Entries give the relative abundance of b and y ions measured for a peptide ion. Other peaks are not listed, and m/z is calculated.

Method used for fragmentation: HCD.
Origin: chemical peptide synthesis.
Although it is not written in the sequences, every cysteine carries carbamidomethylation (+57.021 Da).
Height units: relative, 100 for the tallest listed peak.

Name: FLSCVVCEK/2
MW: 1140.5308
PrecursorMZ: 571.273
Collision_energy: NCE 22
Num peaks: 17
147.1128 2 y1
261.1598 45 b2
276.1554 2 y2
348.1918 8 b3
397.6804 1 y6^2
436.1860 11 y3
441.1964 17 y7^2
497.7384 8 y8^2
508.2224 2 b4
535.2545 13 y4
607.2908 3 b5
634.3229 10 y5
706.3593 3 b6
794.3535 13 y6
866.3899 1 b7
881.3856 100 y7
994.4696 5 y8

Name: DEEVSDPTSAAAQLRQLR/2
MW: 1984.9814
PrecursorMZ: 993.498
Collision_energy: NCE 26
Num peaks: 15
175.1190 2 y1
245.0768 1 b2
288.2030 1 y2
374.1194 2 b3
416.2616 1 y3
473.1878 1 b4
557.3280 1 y10^2
560.2198 1 b5
656.3782 100 y12^2
675.2468 1 b6
713.8917 1 y13^2
757.4077 1 y14^2
806.9419 3 y15^2
871.4632 3 y16^2
935.9845 15 y17^2

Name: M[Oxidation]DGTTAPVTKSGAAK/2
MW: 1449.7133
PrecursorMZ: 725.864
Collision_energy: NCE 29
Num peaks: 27
147.1128 5 y1
218.1499 5 y2
263.0696 17 b2
289.1870 1 y3
320.0911 8 b3
346.2085 2 y4
421.1388 11 b4
429.7558 4 y9^2
433.2405 10 y5
465.2744 3 y10^2
515.7982 2 y11^2
522.1865 2 b5
561.3355 5 y6
566.3220 2 y12^2
593.2236 9 b6
594.8328 20 y13^2
652.3463 2 y14^2
662.3832 10 y7
761.4516 2 y8
789.3447 2 b8
858.5043 100 y9
929.5414 26 y10
1030.5891 26 y11
1131.6368 8 y12
1188.6583 8 y13
1233.5780 2 b13
1303.6852 2 y14

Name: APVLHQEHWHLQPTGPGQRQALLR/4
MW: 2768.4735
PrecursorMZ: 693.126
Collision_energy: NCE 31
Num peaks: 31
169.0972 28 b2
175.1190 12 y1
268.1656 27 b3
381.2496 14 b4
456.7379 2 b8^2
518.3085 9 b5
549.7776 5 b9^2
557.9849 22 y15^3
618.3071 27 b10^2
620.0114 10 y16^3
629.3201 3 b17^3
646.3671 3 b6
647.3729 100 y12^2
665.6976 10 y17^3
674.8491 19 b11^2
708.7119 10 y18^3
711.4022 59 y13^2
738.8784 23 b12^2
751.3980 29 y19^3
767.9443 60 y14^2
775.4097 3 b7
797.0844 78 y20^3
834.7791 47 y21^3
836.4737 26 y15^2
866.4393 5 b15^2
867.8018 30 y22^3
912.4686 9 b8
929.5134 9 y16^2
1062.5641 6 y18^2
1098.5480 8 b9
1126.5934 4 y19^2

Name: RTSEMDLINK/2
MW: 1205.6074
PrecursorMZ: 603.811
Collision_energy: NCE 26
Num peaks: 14
147.1128 22 y1
261.1557 68 y2
374.2398 7 y3
417.1947 6 b7^2
473.7368 4 b8^2
474.2307 2 b4
475.2366 1 y8^2
487.3239 32 y4
605.2712 3 b5
720.2981 65 b6
733.3913 4 y6
833.3822 56 b7
946.4662 100 b8
1060.5092 35 b9

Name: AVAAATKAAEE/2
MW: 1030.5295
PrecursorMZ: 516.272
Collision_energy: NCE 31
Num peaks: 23
148.0604 22 y1
171.1128 100 b2
242.1499 57 b3
277.1030 4 y2
313.1870 18 b4
348.1401 1 y3
360.1821 2 y7^2
384.2242 5 b5
395.7007 1 y8^2
419.1772 3 y4
431.2193 3 y9^2
480.7535 1 y10^2
485.2718 2 b6
547.2722 16 y5
613.3668 1 b7
648.3199 35 y6
684.4039 4 b8
719.3570 56 y7
755.4410 6 b9
790.3941 41 y8
861.4312 84 y9
884.4836 5 b10
960.4996 1 y10

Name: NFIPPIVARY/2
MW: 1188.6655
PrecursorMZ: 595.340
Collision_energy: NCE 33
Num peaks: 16
182.0812 1 y1
262.1186 28 b2
311.1896 1 y5^2
338.1823 1 y2
359.7159 8 y6^2
375.2027 22 b3
408.2423 39 y7^2
409.2194 1 y3
464.7844 1 y8^2
472.2554 1 b4
508.2878 3 y4
621.3719 2 y5
718.4246 14 y6
815.4774 100 y7
928.5615 8 y8
1075.6299 1 y9

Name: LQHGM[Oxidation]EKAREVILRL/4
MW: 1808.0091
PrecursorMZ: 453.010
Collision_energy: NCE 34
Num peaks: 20
132.1019 8 y1
190.1080 1 b3^2
242.1499 14 b2
288.2030 7 y2
366.5766 1 y9^3
379.2088 4 b3
401.2871 20 y3
449.7953 4 y7^2
458.6026 8 y11^3
477.6098 15 y12^3
485.3138 37 y8^2
514.3712 14 y4
523.2961 100 y13^3
549.3613 28 y9^2
559.9788 30 b14^3
613.4396 5 y5
613.8826 22 y10^2
687.4003 4 y11^2
715.9110 35 y12^2
742.4822 6 y6

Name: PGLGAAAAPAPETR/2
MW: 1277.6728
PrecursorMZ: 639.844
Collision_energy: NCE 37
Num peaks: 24
155.0815 75 b2
175.1190 16 y1
268.1656 30 b3
276.1666 36 y2
325.1870 24 b4
371.1981 1 y7^2
396.2242 24 b5
405.2092 1 y3
442.2352 4 y9^2
467.2613 18 b6
502.2620 15 y4
538.2984 12 b7
573.2991 5 y5
591.3173 3 y13^2
609.3355 7 b8
670.3519 100 y6
741.3890 45 y7
777.4254 1 b10
812.4261 59 y8
883.4632 57 y9
954.5003 18 y10
1011.5218 51 y11
1124.6058 8 y12
1181.6273 17 y13

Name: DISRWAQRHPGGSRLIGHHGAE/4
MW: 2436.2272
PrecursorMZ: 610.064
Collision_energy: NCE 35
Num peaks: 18
148.0604 56 y1
219.0975 5 y2
229.1183 3 b2
276.1190 4 y3
413.1779 23 y4
472.2514 3 b4
507.2674 14 b8^2
535.6099 10 b14^3
573.3046 16 b15^3
575.7969 6 b9^2
595.8049 4 y12^2
630.0065 14 b17^3
644.3312 9 y13^2
656.0016 4 y18^3
675.6927 100 b18^3
681.3447 7 b12^2
721.3791 22 b19^3
944.5061 9 b17^2

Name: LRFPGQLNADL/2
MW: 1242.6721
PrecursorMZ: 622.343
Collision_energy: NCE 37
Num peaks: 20
132.1019 28 y1
247.1288 24 y2
270.1924 27 b2
286.1712 4 b5^2
318.1660 2 y3
350.2005 16 b6^2
406.7425 6 b7^2
417.2609 19 b3
432.2089 2 y4
463.7640 4 b8^2
499.2825 13 b9^2
514.3137 1 b4
571.3351 21 b5
699.3937 100 b6
812.4777 28 b7
827.4258 1 y8
926.5207 32 b8
997.5578 7 b9
1112.5847 23 b10
1130.5953 2 y10

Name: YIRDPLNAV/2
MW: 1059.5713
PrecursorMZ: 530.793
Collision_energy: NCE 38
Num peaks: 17
118.0863 44 y1
189.1234 50 y2
274.6450 26 b4^2
277.1547 11 b2
303.1663 3 y3
323.1714 17 b5^2
379.7134 3 b6^2
433.2558 26 b3
436.7349 4 b7^2
472.2534 3 b8^2
548.2827 99 b4
645.3355 65 b5
758.4196 94 b6
784.4312 17 y7
872.4625 100 b7
897.5153 5 y8
943.4996 11 b8